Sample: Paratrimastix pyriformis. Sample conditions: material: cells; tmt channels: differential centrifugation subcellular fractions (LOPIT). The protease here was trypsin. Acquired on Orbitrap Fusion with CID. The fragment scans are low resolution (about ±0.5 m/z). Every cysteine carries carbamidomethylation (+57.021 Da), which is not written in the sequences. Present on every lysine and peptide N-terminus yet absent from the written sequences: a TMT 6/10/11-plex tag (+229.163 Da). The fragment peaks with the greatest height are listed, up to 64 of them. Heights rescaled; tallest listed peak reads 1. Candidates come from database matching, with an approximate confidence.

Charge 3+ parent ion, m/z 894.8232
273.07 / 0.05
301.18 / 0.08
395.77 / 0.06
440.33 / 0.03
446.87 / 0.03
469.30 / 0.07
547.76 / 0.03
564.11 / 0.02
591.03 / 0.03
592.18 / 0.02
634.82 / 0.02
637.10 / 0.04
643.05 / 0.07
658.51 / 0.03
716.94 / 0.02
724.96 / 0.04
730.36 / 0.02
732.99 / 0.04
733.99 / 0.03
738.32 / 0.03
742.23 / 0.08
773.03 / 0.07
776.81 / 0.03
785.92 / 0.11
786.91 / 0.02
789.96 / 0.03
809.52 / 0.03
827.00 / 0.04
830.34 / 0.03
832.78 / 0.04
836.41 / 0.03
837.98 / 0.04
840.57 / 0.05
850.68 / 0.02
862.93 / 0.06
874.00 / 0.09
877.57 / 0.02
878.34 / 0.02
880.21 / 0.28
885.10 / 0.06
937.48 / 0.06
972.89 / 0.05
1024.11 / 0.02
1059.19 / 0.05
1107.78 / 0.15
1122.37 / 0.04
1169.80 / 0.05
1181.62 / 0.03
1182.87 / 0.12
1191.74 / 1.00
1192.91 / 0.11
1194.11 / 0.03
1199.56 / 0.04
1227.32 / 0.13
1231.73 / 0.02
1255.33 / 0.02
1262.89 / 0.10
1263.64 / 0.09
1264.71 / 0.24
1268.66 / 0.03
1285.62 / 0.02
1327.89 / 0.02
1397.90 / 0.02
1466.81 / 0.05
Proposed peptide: APAPATATTTSPTPAAQQPPRPAPR
Confidence: confident
Error: +1.0 ppm
Explained intensity: 45%
Order taken from the database: P2-A3, A5-T6, P12-T13, P14-R21, P22-R25
Peak identities:
mz,ion
301.18,b_1
440.33,y_4
469.30,b_3
738.32,b_6
785.92,y_15²⁺
809.52,b_7
836.41,y_16²⁺
874.00,b_17-H2O²⁺
937.48,y_18²⁺
1059.19,y_21²⁺
1107.78,y_22²⁺
1122.37,b_21²⁺
1181.62,b_11-H2O
1182.87,y_24-H2O²⁺
1191.74,y_24²⁺
1199.56,b_11
1285.62,y_12
1397.90,b_13